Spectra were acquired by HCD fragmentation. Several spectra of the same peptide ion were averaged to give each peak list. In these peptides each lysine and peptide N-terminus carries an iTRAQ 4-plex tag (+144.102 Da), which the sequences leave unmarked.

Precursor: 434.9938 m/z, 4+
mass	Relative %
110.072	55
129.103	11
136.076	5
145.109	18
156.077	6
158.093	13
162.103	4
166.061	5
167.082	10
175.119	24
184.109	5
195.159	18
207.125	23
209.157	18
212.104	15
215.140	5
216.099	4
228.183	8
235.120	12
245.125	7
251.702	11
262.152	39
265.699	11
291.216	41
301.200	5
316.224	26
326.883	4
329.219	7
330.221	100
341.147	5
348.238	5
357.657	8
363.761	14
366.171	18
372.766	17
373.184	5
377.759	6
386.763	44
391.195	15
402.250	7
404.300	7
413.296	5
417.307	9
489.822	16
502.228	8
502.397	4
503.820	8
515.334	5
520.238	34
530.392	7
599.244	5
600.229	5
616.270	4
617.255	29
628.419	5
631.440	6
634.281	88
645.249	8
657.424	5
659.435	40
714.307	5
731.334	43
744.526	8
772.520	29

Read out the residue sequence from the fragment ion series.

For precursor m/z 434.9938 and charge 4+: neutral mass 1735.946 Da.

The y ions, taken from the C-terminus, build up from water plus a proton (19.018):
y1 175.119: +156.101 = R
y2 262.152: +87.033 = S
y3 391.195: +129.043 = E
y4 520.238: +129.043 = E
y5 634.281: +114.043 = N
y6 731.334: +97.053 = P
Gap between the last y ion and the whole peptide (MH+): 1005.62 = an unassigned stretch

b series, reading in from the N-terminus, initial value a proton (1.007):
b1 417.307: +416.300 = K(+144.10) with the terminal +144.10
b2 530.392: +113.085 = L/I
b3 659.435: +129.043 = E
b4 772.520: +113.085 = L/I

From b 772.520, y 731.334 and the neutral mass: 234.11 = a gap that may be A + Y, or F + S, or H + P (this step gives no order)

From these steps alone: KLEL[234.11 Da]PNEESR. Leu and Ile weigh the same, so both are written L.

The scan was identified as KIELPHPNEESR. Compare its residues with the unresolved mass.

The gap of 234.11 is PH, calculated 234.112.
Whole peptide: calculated 1735.946 Da, measured 1735.946.

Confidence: 99%
Ions assigned: 110.072 H immonium; 145.109 intact tag; 158.093 y1-NH3; 175.119 y1; 184.109 int PN-CO; 207.125 int PH-CO; 209.157 b1^2; 212.104 int PN; 235.120 int PH; 245.125 y2-NH3; 262.152 y2; 265.699 b2^2; 330.221 b3^2; 341.147 int PNE; 357.657 y6-NH3^2; 366.171 y6^2; 373.184 y3-H2O; 377.759 b4-H2O^2; 386.763 b4^2; 391.195 y3; 417.307 b1; 502.228 y4-H2O; 502.397 a2; 503.820 b6^2; 520.238 y4; 530.392 b2; 616.270 y5-H2O; 617.255 y5-NH3; 631.440 a3; 634.281 y5; 659.435 b3; 714.307 y6-NH3; 731.334 y6; 744.526 a4; 772.520 b4